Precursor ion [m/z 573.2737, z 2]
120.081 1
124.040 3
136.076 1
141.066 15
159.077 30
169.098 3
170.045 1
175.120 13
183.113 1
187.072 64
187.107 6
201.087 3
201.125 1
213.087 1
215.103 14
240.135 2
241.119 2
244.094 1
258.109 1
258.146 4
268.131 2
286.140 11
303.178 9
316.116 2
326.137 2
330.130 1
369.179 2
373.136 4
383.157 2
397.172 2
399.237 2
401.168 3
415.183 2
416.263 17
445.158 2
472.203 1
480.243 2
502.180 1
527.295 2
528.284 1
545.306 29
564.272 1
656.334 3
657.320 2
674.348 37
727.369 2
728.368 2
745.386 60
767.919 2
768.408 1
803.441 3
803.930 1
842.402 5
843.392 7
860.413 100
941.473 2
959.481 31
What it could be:
#1 GEVDAEELQR [0.99]
Elemental formula: C46H76N14O20 | Precursor mass error: -2.8 ppm | Intensity explained: 89% | Bond coverage: 8 of 9
Ion assignments:
175.120 y1
303.178 y2
416.263 y3
545.306 y4
674.348 y5
745.386 y6
860.413 y7
959.481 y8
480.243 y8²⁺
187.072 b2
286.140 b3
401.168 b4
472.203 b5
399.237 y3-NH3
527.295 y4-H2O
528.284 y4-NH3
656.334 y5-H2O
657.320 y5-NH3
727.369 y6-H2O
842.402 y7-H2O
843.392 y7-NH3
941.473 y8-H2O
268.131 b3-H2O
383.157 b4-H2O
159.077 a2
258.146 a3
564.272 parent-H2O²⁺
187.107 int(VD-CO)
201.087 int(AE)
215.103 int(VD)
316.116 int(DAE)
330.130 int(AEE)
415.183 int(EVDA)
445.158 int(DAEE)

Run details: The sample originates from Homo sapiens. Ions fragmented via HCD.